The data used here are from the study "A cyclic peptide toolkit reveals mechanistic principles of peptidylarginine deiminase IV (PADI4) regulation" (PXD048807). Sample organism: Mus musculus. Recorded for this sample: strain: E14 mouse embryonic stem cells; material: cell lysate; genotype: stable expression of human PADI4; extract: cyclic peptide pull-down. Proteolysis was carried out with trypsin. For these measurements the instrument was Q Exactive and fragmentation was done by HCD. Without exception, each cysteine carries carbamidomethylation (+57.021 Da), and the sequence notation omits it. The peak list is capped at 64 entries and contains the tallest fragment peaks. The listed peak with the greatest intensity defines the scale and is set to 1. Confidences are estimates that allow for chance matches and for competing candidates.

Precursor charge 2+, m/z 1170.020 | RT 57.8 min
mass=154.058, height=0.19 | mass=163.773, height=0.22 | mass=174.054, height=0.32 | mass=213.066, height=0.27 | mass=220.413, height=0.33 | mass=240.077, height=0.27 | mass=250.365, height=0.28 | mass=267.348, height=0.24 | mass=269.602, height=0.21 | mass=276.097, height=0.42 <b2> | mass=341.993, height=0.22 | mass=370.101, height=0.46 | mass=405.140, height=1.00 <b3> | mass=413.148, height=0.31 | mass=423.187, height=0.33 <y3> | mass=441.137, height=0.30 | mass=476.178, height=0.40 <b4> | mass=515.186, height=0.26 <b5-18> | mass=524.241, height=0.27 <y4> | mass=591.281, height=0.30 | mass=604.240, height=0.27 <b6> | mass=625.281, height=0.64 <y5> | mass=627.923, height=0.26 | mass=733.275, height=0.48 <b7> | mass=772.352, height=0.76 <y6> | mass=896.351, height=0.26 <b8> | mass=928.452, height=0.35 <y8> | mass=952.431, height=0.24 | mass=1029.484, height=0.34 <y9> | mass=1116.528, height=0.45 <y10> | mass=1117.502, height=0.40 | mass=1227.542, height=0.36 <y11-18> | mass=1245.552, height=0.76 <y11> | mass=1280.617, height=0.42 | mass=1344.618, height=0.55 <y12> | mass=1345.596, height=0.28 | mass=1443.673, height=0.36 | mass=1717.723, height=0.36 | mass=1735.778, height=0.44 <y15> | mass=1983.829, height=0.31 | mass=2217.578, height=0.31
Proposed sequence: W[Dioxidation]GEAGAEYVVESTGVFTTM[Oxidation]EK - 85% or another sequence or form - 15%
Modifications: dioxidation on W1 and oxidation on M19 | Monoisotopic mass: 2338.0311 Da | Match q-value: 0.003 | Observed mass: 2338.025 Da